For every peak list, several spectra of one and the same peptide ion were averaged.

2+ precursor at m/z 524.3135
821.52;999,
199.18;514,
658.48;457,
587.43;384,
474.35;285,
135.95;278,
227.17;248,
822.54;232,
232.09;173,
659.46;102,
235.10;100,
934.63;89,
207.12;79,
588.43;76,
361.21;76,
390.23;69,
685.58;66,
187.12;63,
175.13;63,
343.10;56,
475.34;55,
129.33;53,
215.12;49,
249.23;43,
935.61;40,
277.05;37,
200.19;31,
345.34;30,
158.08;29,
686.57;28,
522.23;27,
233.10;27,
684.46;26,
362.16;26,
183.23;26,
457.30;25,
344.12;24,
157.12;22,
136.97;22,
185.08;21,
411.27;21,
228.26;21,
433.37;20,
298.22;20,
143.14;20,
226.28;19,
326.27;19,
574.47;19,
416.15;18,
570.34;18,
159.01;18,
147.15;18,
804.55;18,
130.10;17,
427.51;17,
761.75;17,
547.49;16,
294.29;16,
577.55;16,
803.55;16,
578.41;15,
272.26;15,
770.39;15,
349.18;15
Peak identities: 175.13 (y1+), 232.09 (y2+), 361.21 (y3+), 474.35 (y4+), 587.43 (y5+), 658.48 (y6+), 821.52 (y7+), 411.27 (y7++), 934.63 (y8+), 227.17 (b2+), 390.23 (b3+), 157.12 (y1-H2O+), 158.08 (y1-NH3+), 215.12 (y2-NH3+), 457.30 (y4-NH3+), 199.18 (a2+), 433.37 (a4+), 135.95 (imm Y), 362.16 (y3+ iso1), 475.34 (y4+ iso1), 588.43 (y5+ iso1), 659.46 (y6+ iso1), 822.54 (y7+ iso1), 935.61 (y8+ iso1)
Rank 1: LLYAILEGR (confidence 99%)
Molecular formula: C49H82N12O13
Calculated monoisotopic mass: 1046.6124 Da
Explained intensity: 79%
Stretches of unproven order: none

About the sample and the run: Organism: Zea mays. The fragmentation method was HCD. MS2 resolution: low (0.5 m/z tolerance).